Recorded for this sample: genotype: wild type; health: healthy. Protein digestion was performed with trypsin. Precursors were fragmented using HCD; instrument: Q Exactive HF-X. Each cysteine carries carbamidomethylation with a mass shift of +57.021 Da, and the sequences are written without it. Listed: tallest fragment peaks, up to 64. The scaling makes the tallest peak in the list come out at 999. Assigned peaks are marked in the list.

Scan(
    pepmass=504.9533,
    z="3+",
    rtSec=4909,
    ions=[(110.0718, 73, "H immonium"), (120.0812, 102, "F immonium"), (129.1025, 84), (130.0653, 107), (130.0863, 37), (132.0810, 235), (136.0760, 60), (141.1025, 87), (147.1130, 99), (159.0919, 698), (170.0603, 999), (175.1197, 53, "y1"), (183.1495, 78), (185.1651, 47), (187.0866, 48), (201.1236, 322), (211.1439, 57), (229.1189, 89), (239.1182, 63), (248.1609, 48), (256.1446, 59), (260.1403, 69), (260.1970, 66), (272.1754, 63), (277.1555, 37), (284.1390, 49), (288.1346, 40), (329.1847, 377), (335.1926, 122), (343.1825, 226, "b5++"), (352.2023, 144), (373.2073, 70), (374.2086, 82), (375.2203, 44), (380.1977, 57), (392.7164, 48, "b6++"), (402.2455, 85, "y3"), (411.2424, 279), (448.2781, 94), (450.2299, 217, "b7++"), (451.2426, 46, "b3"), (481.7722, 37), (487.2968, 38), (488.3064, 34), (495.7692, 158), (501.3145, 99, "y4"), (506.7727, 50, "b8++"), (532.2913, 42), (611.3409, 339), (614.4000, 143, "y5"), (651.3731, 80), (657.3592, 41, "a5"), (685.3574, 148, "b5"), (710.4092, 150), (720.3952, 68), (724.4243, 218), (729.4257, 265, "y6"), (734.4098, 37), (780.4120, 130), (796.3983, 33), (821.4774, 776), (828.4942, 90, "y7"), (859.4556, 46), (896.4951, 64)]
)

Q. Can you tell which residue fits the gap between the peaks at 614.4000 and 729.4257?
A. The interval measures 115.0257 and matches aspartate (D), residue mass 115.0269.

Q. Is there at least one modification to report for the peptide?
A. The answer is no.

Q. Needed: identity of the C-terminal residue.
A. R = arginine.

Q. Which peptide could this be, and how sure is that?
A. FRFPHVDLVVQR (confidence 99%)
Likely co-fragmented peptide: WPLYLSTK, 2+, precursor 504.28. Ions: 147.1130 y1, 248.1609 y2, 284.1390 b2, 335.1926 y3, 448.2781 y4, 611.3409 y5, 724.4243 y6, 821.4774 y7